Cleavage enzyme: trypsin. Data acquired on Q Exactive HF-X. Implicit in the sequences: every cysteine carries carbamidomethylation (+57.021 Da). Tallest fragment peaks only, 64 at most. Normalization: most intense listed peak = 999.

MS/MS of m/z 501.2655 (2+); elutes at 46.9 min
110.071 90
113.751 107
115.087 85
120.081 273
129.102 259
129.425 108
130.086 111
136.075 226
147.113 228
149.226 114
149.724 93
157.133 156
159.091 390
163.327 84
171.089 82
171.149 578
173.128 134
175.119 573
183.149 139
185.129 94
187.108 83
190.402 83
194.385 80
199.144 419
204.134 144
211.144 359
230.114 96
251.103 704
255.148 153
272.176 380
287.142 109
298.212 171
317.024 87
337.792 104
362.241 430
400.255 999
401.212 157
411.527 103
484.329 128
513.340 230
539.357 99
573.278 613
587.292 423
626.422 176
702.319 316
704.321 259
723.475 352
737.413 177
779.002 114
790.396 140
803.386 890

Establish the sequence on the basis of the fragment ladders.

With m/z 501.2655 and charge 2+, the precursor has a neutral mass of 1000.516 Da.

y ladder from the C-terminus, baseline water + proton = 19.018:
y1 175.119: +156.101 = R
y(n) 573.278: +398.159 = a gap, not read here
y(n) 704.321: +131.043 = M
y(n) 803.386: +99.065 = V
Mass difference, last y ion to MH+: 198.14 = tentatively V + V

The b ladder begins at 1.007 (a proton) and is read from the N-terminus:
b2 199.144: +198.137 = tentatively V + V
b3 298.212: +99.068 = V

Combined: [198.137]VM[398.159]R. These steps give only the mass of each gap.

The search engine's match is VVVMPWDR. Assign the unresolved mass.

VV accounts for the 198.137 gap (calc. 198.137).
PWD accounts for the 398.159 gap (calc. 398.159).
Total: 1000.516 Da calculated, 1000.516 Da from the precursor.

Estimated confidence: 95%
Annotation:
159.091 immonium W
171.149 a2
175.119 y1
199.144 b2
287.142 y4++
298.212 b3
573.278 y4
704.321 y5
803.386 y6